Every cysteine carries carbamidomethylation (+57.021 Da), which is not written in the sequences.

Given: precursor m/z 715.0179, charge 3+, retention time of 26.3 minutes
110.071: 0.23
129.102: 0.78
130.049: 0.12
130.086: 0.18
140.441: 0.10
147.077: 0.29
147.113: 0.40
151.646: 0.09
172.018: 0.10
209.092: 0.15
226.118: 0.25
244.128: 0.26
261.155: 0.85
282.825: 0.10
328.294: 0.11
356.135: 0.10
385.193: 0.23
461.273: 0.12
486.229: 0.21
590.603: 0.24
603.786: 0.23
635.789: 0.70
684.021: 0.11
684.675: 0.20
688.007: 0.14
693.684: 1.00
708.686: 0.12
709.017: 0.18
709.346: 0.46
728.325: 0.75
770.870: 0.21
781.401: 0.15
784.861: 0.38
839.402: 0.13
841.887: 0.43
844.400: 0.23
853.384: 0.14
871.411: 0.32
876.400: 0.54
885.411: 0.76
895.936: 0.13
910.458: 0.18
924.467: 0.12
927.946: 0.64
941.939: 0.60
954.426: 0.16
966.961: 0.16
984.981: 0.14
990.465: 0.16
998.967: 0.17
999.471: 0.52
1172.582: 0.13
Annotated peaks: 147.113 y1; 261.155 y2; 461.273 y4; 1172.582 y11; 385.193 b6++; 486.229 b8++; 635.789 b11++; 728.325 b13++; 784.861 b14++; 841.887 b15++; 885.411 b16++; 941.939 b17++; 998.967 b18++; 129.102 y1-H2O; 130.086 y1-NH3; 244.128 y2-NH3; 954.426 b8-NH3; 876.400 b16-H2O++; 990.465 b18-NH3++; 693.684 prec-CH4SO+++; 709.017 prec-H2O+++; 709.346 prec-NH3+++
Hits:
  M(+15.99)PPRRDAMPSDANLNSINK (moderate)
  MPPRRDAM(+15.99)PSDANLNSINK (very low)
Localization is not certain.
Observed mass: 2142.032 Da

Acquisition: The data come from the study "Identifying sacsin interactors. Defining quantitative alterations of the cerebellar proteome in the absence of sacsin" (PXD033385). Species in the dataset: Homo sapiens and Mus musculus. Mouse cerebellum lysed in 8 M urea, in-solution trypsin digestion, label-free nLC-ESI-MS/MS on Orbitrap Exploris 480; sacsin immunoprecipitation eluates from differentiated SH-SY5Y cells analysed on Q Exactive HF. Experimental condition: strain: C57BL/6; material: cerebellum; genotype: Sacs knockout; extract: whole tissue lysate (8 M urea); method: Orbitrap Exploris 480. Cleavage enzyme: trypsin. How were the ions fragmented? By HCD.